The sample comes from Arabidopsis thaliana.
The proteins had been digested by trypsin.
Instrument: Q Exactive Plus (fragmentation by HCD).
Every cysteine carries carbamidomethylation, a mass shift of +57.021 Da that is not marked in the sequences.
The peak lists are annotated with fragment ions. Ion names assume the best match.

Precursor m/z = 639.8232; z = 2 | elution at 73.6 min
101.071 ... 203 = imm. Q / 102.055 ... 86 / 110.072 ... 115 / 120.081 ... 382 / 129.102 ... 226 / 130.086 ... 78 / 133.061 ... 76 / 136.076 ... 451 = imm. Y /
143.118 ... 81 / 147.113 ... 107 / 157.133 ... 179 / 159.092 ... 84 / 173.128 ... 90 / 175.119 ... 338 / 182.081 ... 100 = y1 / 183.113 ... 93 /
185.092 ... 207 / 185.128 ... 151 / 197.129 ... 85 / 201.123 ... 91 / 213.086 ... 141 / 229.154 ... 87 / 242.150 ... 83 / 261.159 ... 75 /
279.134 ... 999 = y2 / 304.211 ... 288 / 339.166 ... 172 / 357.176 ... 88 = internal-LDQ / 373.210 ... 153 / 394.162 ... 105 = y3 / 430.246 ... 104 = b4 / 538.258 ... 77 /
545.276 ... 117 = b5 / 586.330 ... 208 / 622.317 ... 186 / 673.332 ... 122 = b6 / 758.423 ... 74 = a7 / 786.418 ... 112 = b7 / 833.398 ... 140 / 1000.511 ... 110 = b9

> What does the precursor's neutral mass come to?
1277.632 Da, i.e. (m/z − 1.00728) × 2.

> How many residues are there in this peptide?
It has 11 residues.

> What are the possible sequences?
KGMLDQIVDPY (very strong)